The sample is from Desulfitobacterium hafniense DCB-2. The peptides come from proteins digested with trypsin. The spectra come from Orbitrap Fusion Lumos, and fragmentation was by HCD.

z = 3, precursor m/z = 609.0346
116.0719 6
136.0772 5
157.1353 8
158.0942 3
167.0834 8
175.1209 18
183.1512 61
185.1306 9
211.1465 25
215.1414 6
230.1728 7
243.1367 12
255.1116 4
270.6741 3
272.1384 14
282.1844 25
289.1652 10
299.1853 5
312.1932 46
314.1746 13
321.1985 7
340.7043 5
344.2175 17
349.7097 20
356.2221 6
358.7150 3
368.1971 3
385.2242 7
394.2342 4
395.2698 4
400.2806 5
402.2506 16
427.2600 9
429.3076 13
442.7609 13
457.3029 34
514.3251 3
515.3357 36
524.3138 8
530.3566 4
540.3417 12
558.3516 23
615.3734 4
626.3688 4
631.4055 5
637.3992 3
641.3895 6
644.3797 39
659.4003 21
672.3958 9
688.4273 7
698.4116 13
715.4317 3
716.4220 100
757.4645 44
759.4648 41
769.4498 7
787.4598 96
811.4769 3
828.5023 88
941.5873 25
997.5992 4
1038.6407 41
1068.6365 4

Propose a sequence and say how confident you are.
(tmt)-GGLTTGAPIALEIINR (prob. 0.99)

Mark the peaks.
{"175.1209": "y1+", "289.1652": "y2+", "402.2506": "y3+", "515.3357": "y4+", "644.3797": "y5+", "757.4645": "y6+", "828.5023": "y7+", "941.5873": "y8+", "1038.6407": "y9+", "344.2175": "b2+", "457.3029": "b3+", "558.3516": "b4+", "659.4003": "b5+", "716.4220": "b6+", "787.4598": "b7+", "997.5992": "b9+", "1068.6365": "b10+", "158.0942": "y1-NH3+", "272.1384": "y2-NH3+", "385.2242": "y3-NH3+", "626.3688": "y5-H2O+", "811.4769": "y7-NH3+", "540.3417": "b4-H2O+", "641.3895": "b5-H2O+", "698.4116": "b6-H2O+", "769.4498": "b7-H2O+", "429.3076": "a3+", "530.3566": "a4+", "631.4055": "a5+", "688.4273": "a6+", "759.4648": "a7+", "157.1353": "int IA-CO", "183.1512": "int PI-CO", "185.1306": "int IA", "211.1465": "int PI", "215.1414": "int LT", "243.1367": "int LE", "282.1844": "int API", "314.1746": "int ALE", "356.2221": "int LEI", "395.2698": "int PIAL", "427.2600": "int IALE", "524.3138": "int PIALE", "637.3992": "int PIALEI", "230.1728": "cleaved tag"}

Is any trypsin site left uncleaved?
Missed cleavages: none.

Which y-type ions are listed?
y1, y2, y3, y4, y5, y6, y7, y8 and y9.

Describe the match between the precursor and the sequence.
With a calculated m/z of 609.0297, the error comes to +8.1 ppm.